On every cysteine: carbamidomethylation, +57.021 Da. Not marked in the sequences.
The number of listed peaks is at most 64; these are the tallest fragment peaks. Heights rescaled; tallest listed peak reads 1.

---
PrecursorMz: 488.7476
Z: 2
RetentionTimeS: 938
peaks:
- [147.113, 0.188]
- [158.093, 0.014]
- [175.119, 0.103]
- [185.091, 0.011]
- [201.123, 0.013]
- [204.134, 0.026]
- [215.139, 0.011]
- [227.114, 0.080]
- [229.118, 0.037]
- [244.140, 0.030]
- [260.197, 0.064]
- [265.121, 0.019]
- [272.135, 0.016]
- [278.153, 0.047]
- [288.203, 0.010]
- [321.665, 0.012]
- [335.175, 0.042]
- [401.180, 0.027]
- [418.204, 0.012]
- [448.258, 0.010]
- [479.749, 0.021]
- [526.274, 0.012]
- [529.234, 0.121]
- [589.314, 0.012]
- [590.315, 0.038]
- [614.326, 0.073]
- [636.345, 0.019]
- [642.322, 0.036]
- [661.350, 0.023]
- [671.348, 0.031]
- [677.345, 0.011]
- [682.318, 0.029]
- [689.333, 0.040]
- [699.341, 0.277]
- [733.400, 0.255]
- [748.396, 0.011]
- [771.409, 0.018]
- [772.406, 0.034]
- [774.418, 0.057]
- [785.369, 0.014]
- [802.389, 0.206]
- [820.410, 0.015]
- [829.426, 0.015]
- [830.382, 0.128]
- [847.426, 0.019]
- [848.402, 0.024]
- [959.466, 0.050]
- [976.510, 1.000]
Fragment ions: [(147.11, "y1 +K"), (278.15, "y2 +M"), (335.18, "y3 +G"), (448.26, "y4 +L"), (272.14, "b2 +RD"), (401.18, "b3 +E"), (529.23, "b4 +Q"), (265.12, "b4^2"), (642.32, "b5 +L"), (321.67, "b5^2"), (699.34, "b6 +G"), (830.38, "b7 +M"), (682.32, "b6-NH3"), (244.14, "a2"), (614.33, "a5"), (671.35, "a6"), (802.39, "a7")]
Interpretation: RDEQLGMK
Assignment confidence: 99%
Modified residues: none; Bond coverage: 6 of 7; From protein: Involucrin (IVL, P07476); Residues: 141-148; Organism: Homo sapiens; Measured neutral mass: 975.481 Da; Stretches of unproven order: R1-D2

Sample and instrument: The sample is from Homo sapiens. Sample conditions: material: laser-microdissected glomeruli (FFPE kidney biopsy); clinical group: dense deposit disease. enzyme=trypsin.